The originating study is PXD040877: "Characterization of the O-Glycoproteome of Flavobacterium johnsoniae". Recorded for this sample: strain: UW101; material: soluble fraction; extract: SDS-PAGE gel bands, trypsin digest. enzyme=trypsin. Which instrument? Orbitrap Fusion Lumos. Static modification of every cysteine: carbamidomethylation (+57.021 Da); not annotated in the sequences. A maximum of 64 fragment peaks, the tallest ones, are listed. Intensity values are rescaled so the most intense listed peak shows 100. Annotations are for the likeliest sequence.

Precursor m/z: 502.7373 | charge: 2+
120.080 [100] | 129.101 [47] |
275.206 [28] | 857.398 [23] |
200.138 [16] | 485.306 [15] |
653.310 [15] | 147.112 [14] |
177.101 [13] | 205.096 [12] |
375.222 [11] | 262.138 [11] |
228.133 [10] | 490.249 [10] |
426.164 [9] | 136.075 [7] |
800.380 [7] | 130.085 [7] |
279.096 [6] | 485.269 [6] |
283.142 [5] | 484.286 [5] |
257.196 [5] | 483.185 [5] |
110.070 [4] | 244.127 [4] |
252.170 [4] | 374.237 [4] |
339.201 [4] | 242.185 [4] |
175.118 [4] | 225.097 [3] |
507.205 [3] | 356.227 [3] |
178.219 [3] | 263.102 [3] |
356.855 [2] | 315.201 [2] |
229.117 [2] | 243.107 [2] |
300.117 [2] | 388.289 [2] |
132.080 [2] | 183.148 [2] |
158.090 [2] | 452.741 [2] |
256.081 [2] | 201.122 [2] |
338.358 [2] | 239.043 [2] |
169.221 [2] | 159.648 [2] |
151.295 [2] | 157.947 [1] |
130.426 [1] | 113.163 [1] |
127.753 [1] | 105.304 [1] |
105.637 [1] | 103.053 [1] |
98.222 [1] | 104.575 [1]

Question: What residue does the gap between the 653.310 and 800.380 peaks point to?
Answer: The two peaks differ by 147.070; this matches phenylalanine (F), residue mass 147.068.

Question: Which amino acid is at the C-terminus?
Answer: It is lysine (K).

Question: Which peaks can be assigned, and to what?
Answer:
| m/z | ion |
|---|---|
| 147.112 | y1 |
| 262.138 | y2 |
| 375.222 | y3 |
| 490.249 | y4 |
| 653.310 | y5 |
| 800.380 | y6 |
| 857.398 | y7 |
| 205.096 | b2 |
| 129.101 | y1-H2O |
| 130.085 | y1-NH3 |
| 244.127 | y2-H2O |
| 177.101 | a2 |
| 201.122 | internal DL-CO |
| 229.117 | internal DL |
| 279.096 | internal YD |
| 426.164 | internal FYD |
| 483.185 | internal GFYD |
| 507.205 | internal YDLD |
| 120.080 | imm. F |
| 136.075 | imm. Y |

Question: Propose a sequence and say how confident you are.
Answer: FGFYDLDK
Match confidence: confident

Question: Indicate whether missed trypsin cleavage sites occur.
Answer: No, none.

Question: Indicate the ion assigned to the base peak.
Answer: Peak at m/z 120.080, assigned imm. F: the immonium ion of phenylalanine.

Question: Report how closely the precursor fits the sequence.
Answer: The theoretical value, m/z 502.7398, yields a relative error of -5.0 ppm.